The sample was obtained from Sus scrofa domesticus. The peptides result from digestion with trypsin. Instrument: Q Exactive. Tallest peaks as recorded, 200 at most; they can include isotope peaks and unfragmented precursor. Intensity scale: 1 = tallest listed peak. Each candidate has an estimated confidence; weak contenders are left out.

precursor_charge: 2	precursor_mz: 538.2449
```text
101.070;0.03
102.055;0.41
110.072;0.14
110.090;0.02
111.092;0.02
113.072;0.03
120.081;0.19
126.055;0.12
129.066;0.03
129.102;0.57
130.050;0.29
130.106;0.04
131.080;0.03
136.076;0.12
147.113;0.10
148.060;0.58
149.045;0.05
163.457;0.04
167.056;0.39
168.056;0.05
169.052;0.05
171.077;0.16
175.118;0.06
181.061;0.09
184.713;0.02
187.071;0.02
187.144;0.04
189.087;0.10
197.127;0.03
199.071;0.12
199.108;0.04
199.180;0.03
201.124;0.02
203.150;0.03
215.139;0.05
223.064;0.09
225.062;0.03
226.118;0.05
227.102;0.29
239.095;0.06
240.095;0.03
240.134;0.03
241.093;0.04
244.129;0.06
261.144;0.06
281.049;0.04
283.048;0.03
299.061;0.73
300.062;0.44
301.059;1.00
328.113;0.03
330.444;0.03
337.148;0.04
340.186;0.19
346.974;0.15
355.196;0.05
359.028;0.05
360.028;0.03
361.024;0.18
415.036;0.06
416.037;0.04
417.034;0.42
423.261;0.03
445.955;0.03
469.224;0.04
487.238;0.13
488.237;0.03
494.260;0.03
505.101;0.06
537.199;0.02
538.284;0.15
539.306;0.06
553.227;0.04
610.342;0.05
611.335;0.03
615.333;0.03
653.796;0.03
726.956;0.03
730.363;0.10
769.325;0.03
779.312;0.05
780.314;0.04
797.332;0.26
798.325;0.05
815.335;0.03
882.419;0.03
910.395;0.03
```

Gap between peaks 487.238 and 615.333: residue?
Peak-to-peak difference 128.095; matches lysine (K), residue mass 128.095.

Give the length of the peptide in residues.
Its length is 9 residues.

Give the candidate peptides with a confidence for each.
ESEDKPEIE [very strong]

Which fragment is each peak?
a1 (102.055) | y1-18 (130.050) | y1 (148.060) | a2 (189.087) | b2-18 (199.071) | y2 (261.144) | b3-18 (328.113) | PEI internal (340.186) | KPE internal (355.196) | y4-18 (469.224) | y4 (487.238) | y4 M+1 (488.237) | y5 (615.333) | y6 (730.363) | b7-18 (797.332) | b7 (815.335)

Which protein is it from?
Heat shock protein HSP 90-alpha (HSP90AA1, O02705), residues 251 to 259; number of other genes with the same peptide: 3.

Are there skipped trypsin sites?
None.